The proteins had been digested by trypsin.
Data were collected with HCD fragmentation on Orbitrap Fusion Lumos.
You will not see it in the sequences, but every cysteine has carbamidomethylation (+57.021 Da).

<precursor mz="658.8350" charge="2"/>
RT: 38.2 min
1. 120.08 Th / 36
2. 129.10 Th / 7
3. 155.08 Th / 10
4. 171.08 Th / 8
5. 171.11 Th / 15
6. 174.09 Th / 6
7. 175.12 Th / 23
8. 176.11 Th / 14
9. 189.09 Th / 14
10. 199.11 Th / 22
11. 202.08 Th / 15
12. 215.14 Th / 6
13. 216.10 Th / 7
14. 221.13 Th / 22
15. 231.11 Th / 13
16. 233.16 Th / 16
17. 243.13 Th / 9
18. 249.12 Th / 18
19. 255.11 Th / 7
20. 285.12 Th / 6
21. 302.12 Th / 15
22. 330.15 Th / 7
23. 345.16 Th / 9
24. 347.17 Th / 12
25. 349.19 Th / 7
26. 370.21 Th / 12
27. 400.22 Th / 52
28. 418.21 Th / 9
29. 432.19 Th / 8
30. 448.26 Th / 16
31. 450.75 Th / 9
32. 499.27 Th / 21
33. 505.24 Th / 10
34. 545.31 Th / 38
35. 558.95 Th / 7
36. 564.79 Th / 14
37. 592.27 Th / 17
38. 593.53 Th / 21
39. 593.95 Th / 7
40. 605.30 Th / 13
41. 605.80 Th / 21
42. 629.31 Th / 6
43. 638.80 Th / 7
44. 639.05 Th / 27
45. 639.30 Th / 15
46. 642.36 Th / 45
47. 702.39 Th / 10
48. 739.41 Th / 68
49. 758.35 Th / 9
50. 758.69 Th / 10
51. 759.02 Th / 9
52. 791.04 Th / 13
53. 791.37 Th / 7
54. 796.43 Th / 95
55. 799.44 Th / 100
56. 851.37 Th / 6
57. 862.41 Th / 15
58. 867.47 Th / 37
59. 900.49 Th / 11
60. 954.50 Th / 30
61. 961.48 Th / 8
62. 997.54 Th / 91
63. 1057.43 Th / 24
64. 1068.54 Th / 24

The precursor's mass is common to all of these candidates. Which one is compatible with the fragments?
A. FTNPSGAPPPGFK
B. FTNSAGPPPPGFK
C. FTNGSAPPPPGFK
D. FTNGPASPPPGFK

Choice B, FTNSAGPPPPGFK. Matched b and y ions stand at 6 for A, 10 for B, 8 for C and 6 for D.

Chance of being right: 0.99
Fragment assignments: y8 796.43 | y7 739.41 | y6 642.36 | y5 545.31 | y9 867.47 | immonium F 120.08 | y10 954.50 | y11 1068.54 | a2 221.13 | b2 249.12 | y4 448.26 | b2-H2O 231.11 | y7^2+ 370.21 | b3-H2O 345.16 | b4-H2O 432.19 | internal SAG 216.10 | y1-H2O 129.10 | internal GPPP 349.19